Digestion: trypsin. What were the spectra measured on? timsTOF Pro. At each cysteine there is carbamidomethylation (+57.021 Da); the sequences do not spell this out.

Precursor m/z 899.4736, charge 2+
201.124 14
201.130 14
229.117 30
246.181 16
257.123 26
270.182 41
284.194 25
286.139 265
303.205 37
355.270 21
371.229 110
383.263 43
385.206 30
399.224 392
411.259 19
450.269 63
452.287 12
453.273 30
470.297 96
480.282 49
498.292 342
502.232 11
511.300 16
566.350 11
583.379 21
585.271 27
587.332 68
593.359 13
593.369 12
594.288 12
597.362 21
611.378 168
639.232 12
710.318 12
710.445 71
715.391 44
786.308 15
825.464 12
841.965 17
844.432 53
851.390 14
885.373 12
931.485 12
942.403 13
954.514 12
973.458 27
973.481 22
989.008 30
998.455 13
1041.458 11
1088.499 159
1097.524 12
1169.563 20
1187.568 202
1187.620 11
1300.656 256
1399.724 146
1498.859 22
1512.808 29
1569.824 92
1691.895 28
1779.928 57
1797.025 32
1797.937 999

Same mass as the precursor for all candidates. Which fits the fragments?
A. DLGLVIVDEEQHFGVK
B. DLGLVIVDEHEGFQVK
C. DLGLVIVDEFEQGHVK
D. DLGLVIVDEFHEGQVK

A = DLGLVIVDEEQHFGVK. b and y ion matches: 23 for A, 19 for B, 19 for C and 19 for D.

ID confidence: 99%
Fragment annotation: a2 201.124; b2 229.117; y2 246.181; internal GLV 270.182; b3 286.139; y3 303.205; a4 371.229; internal LGLV 383.263; b4 399.224; y4 450.269; a5 470.297; b5-H2O 480.282; b5 498.292; a6 583.379; y5 587.332; b6-H2O 593.369; y10++ 594.288; b6 611.378; b7 710.445; y6 715.391; b8 825.464; y15++ 841.965; y7 844.432; b9 954.514; y8 973.481; y9 1088.499; y10-H2O 1169.563; y10 1187.568; y11 1300.656; y12 1399.724; y13 1512.808; y14 1569.824; p 1797.937